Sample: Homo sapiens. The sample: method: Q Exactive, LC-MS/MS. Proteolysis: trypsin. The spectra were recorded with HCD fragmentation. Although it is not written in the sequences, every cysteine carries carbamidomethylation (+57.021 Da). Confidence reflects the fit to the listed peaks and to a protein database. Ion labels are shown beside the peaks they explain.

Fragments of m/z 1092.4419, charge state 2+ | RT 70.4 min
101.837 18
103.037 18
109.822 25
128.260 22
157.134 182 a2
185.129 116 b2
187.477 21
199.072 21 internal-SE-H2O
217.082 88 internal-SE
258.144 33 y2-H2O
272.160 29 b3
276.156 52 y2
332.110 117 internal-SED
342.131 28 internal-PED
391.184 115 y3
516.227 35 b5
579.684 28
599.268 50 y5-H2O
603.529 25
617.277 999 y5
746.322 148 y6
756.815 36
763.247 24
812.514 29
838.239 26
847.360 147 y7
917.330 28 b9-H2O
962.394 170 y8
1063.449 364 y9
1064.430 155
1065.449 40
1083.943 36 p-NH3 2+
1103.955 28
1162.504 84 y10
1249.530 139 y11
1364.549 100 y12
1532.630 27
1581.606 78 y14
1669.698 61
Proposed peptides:
- AISEDSGCDSVTDTEPEDEK - 99%
Modified residues: only the fixed ones; Elemental formula: C85H134N22O43S; Bonds covered: 14 of 19; From protein: Phosphoinositide 3-kinase adapter protein 1 (PIK3AP1, Q6ZUJ8); Position in protein: 140-159; Measured neutral mass: 2182.869 Da; Residues the ladder does not order: A1-I2, E4-D5, G7-C8, P16-E17, E19-K20